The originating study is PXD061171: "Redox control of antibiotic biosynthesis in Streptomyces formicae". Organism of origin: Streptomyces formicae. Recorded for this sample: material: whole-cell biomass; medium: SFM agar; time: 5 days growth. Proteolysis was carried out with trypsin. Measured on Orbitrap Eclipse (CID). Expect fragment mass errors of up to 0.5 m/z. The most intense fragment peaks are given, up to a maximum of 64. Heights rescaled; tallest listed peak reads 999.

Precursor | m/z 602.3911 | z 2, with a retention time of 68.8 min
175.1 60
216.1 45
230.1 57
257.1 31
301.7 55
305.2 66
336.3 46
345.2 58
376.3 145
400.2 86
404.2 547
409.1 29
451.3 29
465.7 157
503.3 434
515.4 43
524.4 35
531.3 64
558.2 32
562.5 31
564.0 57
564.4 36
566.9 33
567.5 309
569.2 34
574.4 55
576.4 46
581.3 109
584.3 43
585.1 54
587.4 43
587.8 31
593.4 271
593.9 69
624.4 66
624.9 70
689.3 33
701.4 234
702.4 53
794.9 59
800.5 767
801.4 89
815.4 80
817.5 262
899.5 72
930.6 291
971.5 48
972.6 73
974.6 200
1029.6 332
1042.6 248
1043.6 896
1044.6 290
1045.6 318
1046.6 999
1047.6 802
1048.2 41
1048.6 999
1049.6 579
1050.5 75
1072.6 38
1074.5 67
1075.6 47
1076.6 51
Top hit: [+304.2071]-VVVSQLVR (very high, 99%)
PTMs: a TMTpro tag on the N-terminus
Molecular formula: C48[13C]7H99N13[15N]2O14
Monoisotopic mass: 1202.7671 Da
Precursor error: +0.4 ppm
Explained intensity: 32%
From protein: DNA-directed RNA polymerase subunit beta (rpoB, A0A291QE99)
Observed mass: 1202.768 Da
Assignments: 175.1: y1, 257.1: y2-NH3, 301.7: y5++, 376.3: a1, 404.2: b1, 503.3: b2, 515.4: y4, 574.4: a3, 593.4: p-H2O++, 689.3: b4, 701.4: y6, 702.4: y6 isotope, 800.5: y7, 801.4: y7 isotope, 817.5: b5, 930.6: b6, 1029.6: b7